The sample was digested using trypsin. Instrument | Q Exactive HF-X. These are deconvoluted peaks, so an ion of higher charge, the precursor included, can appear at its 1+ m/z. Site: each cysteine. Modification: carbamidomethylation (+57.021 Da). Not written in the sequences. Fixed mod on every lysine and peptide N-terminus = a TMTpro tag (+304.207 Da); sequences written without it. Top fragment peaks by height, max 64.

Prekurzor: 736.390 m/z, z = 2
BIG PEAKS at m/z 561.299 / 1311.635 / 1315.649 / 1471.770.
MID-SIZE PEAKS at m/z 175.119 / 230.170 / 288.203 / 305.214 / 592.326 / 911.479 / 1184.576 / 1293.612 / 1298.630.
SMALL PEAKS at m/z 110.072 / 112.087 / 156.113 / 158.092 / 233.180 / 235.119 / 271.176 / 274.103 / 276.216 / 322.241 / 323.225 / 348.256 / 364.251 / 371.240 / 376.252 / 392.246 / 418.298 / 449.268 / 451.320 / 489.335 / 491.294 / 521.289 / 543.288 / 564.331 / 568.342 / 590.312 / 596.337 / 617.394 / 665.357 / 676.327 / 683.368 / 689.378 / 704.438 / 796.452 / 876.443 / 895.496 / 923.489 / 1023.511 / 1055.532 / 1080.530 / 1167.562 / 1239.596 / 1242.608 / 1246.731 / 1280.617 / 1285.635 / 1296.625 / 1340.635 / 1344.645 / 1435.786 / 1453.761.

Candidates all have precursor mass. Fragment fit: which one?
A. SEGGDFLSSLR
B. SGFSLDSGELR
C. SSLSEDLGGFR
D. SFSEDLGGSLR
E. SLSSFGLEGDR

SGFSLDSGELR, labeled B. Matching the b and y ions to the spectrum gives 6 for A, 15 for B, 4 for C, 5 for D and 3 for E.

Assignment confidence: 99%
Explained peaks:
y1	175.12
y2	288.20
y5	561.30
y6	676.33
y8	876.44
y9	1023.51
y10	1080.53
b1	392.25
b2	449.27
b3	596.34
b4	683.37
b5	796.45
b6	911.48
b8	1055.53
b9	1184.58
y1-NH3	158.09
y2-NH3	271.18
y5-H2O	543.29
b4-H2O	665.36
a1	364.25
a3	568.34
precursor	1471.77
int(SGE)	274.10
imm(R-NH3)	112.09
cleaved tag	305.21